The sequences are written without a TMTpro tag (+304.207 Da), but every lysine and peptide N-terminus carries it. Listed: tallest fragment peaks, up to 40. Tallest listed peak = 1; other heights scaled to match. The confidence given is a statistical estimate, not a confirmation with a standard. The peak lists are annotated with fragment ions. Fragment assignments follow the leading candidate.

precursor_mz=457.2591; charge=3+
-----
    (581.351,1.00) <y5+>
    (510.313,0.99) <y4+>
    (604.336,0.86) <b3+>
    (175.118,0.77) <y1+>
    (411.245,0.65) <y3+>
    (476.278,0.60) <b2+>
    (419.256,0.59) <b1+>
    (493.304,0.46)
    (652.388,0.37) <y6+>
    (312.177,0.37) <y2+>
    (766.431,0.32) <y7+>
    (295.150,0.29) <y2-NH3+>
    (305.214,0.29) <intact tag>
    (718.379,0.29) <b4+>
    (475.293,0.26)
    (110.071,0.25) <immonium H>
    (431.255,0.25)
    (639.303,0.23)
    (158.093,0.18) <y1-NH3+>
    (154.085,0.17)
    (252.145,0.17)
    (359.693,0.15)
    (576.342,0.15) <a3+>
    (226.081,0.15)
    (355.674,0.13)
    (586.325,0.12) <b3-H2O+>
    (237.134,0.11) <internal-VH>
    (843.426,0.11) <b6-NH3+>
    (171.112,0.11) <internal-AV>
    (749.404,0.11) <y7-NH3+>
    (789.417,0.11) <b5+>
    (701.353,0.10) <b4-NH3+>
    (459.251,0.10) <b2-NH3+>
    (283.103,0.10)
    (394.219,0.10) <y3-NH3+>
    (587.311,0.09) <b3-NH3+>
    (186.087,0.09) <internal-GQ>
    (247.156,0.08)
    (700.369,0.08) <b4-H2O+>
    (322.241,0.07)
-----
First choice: NGQNAAVVHR
Probability correct: 99%
Formula: C51[13C]7H97N19[15N]2O17 | Calculated monoisotopic mass: 1368.7547 Da | Precursor mass error: +0.6 ppm | Backbone bonds with an ion: 9 of 9 | Organism: Mus musculus | Order taken from the database: none

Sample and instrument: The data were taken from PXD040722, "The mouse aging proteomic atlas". The sample was sourced from Mus musculus. Proteomic atlas of aging across eight mouse tissues (aorta, brain, heart, kidney, liver, lung, gastrocnemius muscle, abdominal skin) from male mice aged 6, 15, 24 and 30 months, with 4 biological replicates per age. Whole-tissue lysates and, for five tissues, a low-soluble protein-enriched fraction were analysed with TMT16plex labelling, so each multiplexed run combines all ages. Experimental condition: strain: C57BL/6J; genotype: wild type; mixed in run: ages 6, 15, 24 and 30 months. Protease for the digest: trypsin. Run on Orbitrap Fusion Lumos.